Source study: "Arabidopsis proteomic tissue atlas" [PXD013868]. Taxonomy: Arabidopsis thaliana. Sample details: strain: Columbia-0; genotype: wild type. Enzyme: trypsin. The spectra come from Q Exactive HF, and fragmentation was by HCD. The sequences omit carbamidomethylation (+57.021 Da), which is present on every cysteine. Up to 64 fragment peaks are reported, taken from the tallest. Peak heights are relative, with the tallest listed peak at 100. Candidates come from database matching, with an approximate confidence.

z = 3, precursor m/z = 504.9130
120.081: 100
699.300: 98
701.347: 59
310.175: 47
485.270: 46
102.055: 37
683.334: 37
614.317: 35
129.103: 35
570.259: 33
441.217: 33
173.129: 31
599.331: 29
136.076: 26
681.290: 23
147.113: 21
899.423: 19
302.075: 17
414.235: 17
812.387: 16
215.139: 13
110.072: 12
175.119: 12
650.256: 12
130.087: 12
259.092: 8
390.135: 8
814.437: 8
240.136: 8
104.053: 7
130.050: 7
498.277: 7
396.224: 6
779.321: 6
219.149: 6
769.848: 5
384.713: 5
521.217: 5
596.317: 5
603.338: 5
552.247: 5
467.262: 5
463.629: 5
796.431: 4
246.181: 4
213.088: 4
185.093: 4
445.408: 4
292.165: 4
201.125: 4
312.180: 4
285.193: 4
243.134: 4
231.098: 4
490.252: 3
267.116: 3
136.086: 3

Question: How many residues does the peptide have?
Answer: 13 amino acid residues.

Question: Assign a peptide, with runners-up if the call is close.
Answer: KGVEAESIEEMYK
Confidence in the match: confident, 99%

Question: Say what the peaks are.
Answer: y5 699.300; b7 701.347; y2 310.175; b5 485.270; immonium E 102.055; b7-H2O 683.334; b6 614.317; y1-H2O 129.103; y4 570.259; y3 441.217; int SI-CO 173.129; immonium Y 136.076; y5-H2O 681.290; y1 147.113; y7 899.423; b4 414.235; y6 812.387; int IE-CO 215.139; y1-NH3 130.087; int EE 259.092; int EEM 390.135; b8 814.437; immonium M 104.053; b4-H2O 396.224; y4-H2O 552.247; b5-H2O 467.262; b8-H2O 796.431; y2-H2O 292.165; int SI 201.125; b3 285.193; int IE 243.134; int EE-CO 231.098